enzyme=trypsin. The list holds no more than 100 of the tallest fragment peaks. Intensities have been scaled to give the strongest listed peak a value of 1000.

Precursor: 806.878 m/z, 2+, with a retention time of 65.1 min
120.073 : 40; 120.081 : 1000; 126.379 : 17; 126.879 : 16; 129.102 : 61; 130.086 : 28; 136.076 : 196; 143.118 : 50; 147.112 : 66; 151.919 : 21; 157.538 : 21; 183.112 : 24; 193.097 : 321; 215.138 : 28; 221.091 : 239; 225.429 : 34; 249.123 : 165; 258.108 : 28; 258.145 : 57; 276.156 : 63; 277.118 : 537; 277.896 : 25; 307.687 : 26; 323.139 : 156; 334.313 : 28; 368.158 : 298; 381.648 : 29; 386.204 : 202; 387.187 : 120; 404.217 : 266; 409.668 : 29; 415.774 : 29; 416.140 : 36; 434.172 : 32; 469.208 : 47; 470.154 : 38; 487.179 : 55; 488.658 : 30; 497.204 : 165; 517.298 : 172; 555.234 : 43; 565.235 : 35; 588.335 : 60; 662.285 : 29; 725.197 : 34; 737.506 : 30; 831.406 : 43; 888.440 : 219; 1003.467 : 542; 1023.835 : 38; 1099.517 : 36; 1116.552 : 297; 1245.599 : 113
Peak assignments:
120.081,imm F
129.102,y1-H2O
130.086,y1-NH3
136.076,imm Y
147.112,y1
193.097,a2
221.091,b2
249.123,FE-CO internal
258.108,QE internal
258.145,y2-H2O
276.156,y2
277.118,FE internal
368.158,b3
386.204,y3-H2O
387.187,y3-NH3
404.217,y3
416.140,DGNE internal
469.208,a4
497.204,b4
517.298,y4
588.335,y5
888.440,y8
1003.467,y9
1099.517,y10-NH3
1116.552,y10
1245.599,y11
Peptide call: GYFEIDGNEAIQEK
Estimated confidence: high
Modifications: none; Chemical formula: C71H105N17O26; Theoretical neutral mass: 1611.7417 Da; Intensity explained: 84%; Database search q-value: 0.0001; Protein match: Valine--tRNA ligase (valS, P56000); Position in protein: 27-40; Measured neutral mass: 1611.741 Da